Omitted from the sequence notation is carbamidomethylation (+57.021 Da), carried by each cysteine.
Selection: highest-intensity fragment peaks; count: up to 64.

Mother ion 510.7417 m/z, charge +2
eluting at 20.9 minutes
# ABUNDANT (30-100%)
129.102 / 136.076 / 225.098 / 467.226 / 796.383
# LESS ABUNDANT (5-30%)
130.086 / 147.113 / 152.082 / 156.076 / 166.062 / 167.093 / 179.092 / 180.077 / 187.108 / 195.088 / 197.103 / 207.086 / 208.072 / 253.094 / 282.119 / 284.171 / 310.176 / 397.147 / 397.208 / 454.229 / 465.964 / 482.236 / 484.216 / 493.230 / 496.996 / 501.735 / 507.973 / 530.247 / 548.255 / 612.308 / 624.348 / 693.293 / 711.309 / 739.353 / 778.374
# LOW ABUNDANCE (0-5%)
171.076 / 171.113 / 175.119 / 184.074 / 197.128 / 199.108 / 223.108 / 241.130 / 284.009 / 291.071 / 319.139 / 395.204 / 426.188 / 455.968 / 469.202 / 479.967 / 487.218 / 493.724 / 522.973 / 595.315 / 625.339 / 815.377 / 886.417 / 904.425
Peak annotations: 147.113 y1, 310.176 y2, 397.208 y3, 454.229 y4, 796.383 y8, 467.226 y9^2, 225.098 b2, 282.119 b3, 397.147 b4, 711.309 b8, 129.102 y1-18, 130.086 y1-17, 778.374 y8-18, 207.086 b2-18, 693.293 b8-18, 197.103 a2, 501.735 prec-18^2, 167.093 internal HG-28, 171.113 internal LG, 195.088 internal HG, 136.076 imm(Y)
Call: SHGDLGGSYK
P(correct): 0.99
Elemental formula: C43H65N13O16
Calculated mass: 1019.4672 Da
Intensity explained: 62%
Cleavages seen: 8 of 9
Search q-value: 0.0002
Protein match: Beta-crystallin B3 (CRYBB3, P26998)
Residues: 16-25
Organism: Homo sapiens

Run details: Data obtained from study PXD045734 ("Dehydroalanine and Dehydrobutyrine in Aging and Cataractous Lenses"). The sample was taken from Homo sapiens. The proteins underwent trypsin digestion. Acquisition details: instrument Q Exactive, fragmentation HCD.